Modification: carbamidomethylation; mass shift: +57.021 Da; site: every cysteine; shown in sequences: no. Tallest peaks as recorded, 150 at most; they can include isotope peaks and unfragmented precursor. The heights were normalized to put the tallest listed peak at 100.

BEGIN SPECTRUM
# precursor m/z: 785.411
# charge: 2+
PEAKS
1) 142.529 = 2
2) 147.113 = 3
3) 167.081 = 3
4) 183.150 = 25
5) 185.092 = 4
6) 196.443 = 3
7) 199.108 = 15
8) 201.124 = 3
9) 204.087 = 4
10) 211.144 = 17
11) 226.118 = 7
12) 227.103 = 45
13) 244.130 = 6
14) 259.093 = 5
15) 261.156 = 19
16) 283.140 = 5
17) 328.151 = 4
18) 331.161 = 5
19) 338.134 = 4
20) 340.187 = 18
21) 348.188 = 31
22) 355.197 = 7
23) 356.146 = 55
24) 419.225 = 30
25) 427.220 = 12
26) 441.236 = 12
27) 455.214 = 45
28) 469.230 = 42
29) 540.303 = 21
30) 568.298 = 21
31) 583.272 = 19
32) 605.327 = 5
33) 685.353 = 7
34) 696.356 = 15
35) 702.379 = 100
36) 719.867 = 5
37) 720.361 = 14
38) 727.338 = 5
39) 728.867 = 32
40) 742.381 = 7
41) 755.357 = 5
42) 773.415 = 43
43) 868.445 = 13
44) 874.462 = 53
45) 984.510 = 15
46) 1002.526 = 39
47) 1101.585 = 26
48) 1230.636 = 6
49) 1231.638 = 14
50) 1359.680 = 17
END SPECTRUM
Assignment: LPEEVQTAPSVASNK (99%)
PTMs: none
Formula: C67H112N18O25
Share of listed intensity explained: 92%
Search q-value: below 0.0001
Protein: Lysophosphatidylcholine acyltransferase 2 (Lpcat2, Q8BYI6)
Position in protein: 514-528
Species: Mus musculus
Order taken from the database: S10-V11
What each peak is:
147.113 → y1+
167.081 → internal PS-H2O
183.150 → a2+
185.092 → internal PS
199.108 → internal PE-CO
211.144 → b2+
227.103 → internal PE
244.130 → y2-NH3+
259.093 → internal EE
261.156 → y2+
331.161 → y3-NH3+
338.134 → internal PEE-H2O
340.187 → b3+
348.188 → y3+
355.197 → internal APSV
356.146 → internal PEE
419.225 → y4+
441.236 → a4+
455.214 → internal PEEV
469.230 → b4+
540.303 → a5+
568.298 → b5+
583.272 → internal PEEVQ
605.327 → y6+
685.353 → y7-NH3+
696.356 → b6+
702.379 → y7+
719.867 → y14-H2O++
720.361 → y14-NH3++
728.867 → y14++
773.415 → y8+
868.445 → b8+
874.462 → y9+
984.510 → y10-H2O+
1002.526 → y10+
1101.585 → y11+
1230.636 → y12+
1359.680 → y13+

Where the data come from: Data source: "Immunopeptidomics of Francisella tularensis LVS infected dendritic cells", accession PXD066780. Undigested sample; no protease applied. The instrument used was Q Exactive.